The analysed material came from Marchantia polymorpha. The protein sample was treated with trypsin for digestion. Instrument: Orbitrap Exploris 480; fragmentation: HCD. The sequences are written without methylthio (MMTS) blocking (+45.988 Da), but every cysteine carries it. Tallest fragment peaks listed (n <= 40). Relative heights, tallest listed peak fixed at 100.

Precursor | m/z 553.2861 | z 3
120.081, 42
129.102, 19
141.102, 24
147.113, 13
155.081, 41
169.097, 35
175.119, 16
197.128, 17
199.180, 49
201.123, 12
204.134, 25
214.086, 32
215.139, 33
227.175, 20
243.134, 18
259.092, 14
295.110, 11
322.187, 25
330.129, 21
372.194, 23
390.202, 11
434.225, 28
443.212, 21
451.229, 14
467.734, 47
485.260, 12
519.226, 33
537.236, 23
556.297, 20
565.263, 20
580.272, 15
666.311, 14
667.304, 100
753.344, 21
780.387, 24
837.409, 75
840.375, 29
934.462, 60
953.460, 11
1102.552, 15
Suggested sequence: IIEEAPAPGISEEFR
Posterior probability: 99%
Elemental formula: C74H116N18O25
Monoisotopic mass: 1656.8359 Da
Precursor mass error: +0.3 ppm
Cleavages seen: 11 of 14
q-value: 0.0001
Protein: Methylcrotonoyl-CoA carboxylase subunit alpha, mitochondrial (AXG93_3437s1140, A0A176W0T2)
Protein's organism: Marchantia polymorpha
Neutral mass: 1656.836 Da
Ion assignments:
120.081, 42 (imm. F)
129.102, 19 (?)
141.102, 24 (int. AP-CO)
147.113, 13 (?)
155.081, 41 (int. PG)
169.097, 35 (int. AP)
175.119, 16 (y1)
197.128, 17 (?)
199.180, 49 (a2)
201.123, 12 (int. IS)
204.134, 25 (?)
214.086, 32 (?)
215.139, 33 (?)
227.175, 20 (b2)
243.134, 18 (?)
259.092, 14 (int. EE)
295.110, 11 (?)
322.187, 25 (y2)
330.129, 21 (int. EEA)
372.194, 23 (?)
390.202, 11 (?)
434.225, 28 (?)
443.212, 21 (int. IEEA)
451.229, 14 (y3)
467.734, 47 (y8++)
485.260, 12 (b4)
519.226, 33 (?)
537.236, 23 (?)
556.297, 20 (b5)
565.263, 20 (?)
580.272, 15 (y4)
666.311, 14 (?)
667.304, 100 (y5)
753.344, 21 (?)
780.387, 24 (y6)
837.409, 75 (y7)
840.375, 29 (?)
934.462, 60 (y8)
953.460, 11 (?)
1102.552, 15 (y10)
Further peaks fit a co-eluting peptide: EIFM[Oxidation]PALSSTMTEGK, 3+, precursor 553.26. Ions: y1 147.113, y2 204.134, b2 243.134, b3 390.202, y4 434.225, b4 537.236, y5 565.263, y6 666.311, y7 753.344, y8 840.375, y9 953.460